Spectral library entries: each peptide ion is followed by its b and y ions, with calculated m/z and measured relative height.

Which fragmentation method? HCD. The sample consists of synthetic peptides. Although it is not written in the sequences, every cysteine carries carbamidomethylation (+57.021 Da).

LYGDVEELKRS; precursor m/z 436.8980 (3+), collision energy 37
106.050,178 y1
252.169,36 y4^2+
262.151,125 y2
277.155,36 b2
334.176,36 b3
381.211,71 y6^2+
390.246,214 y3
430.745,143 y7^2+
488.259,36 y8^2+
503.330,357 y4
516.770,143 y9^2+
598.301,18 y10^2+
632.373,678 y5
761.415,999 y6
860.484,268 y7
919.441,71 b8
975.511,125 y8
1032.532,285 y9

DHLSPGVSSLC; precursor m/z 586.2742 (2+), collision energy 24
179.048,999 y1
253.093,30 b2
292.133,240 y2
353.680,120 b7^2+
366.177,70 b3
379.165,60 y3
397.196,30 b8^2+
440.712,20 b9^2+
453.209,220 b4
466.197,160 y4
497.254,20 b10^2+
607.283,50 b6
706.352,280 b7
719.339,140 y7
793.384,100 b8
880.416,210 b9
993.500,370 b10

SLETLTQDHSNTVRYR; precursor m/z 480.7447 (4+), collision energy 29
175.119,48 y1
201.123,397 b2
330.166,36 b3
344.849,12 y8^3+
383.192,24 y9^3+
425.878,36 y10^3+
431.214,24 b4
448.241,144 y7^2+
459.560,421 y11^3+
497.255,277 y12^3+
516.770,445 y8^2+
530.938,241 y13^3+
573.952,229 y14^3+
574.284,541 y9^2+
611.646,12 y15^3+
638.313,445 y10^2+
645.345,24 b6
688.837,999 y11^2+
745.379,361 y12^2+
795.903,60 y13^2+
860.424,24 y14^2+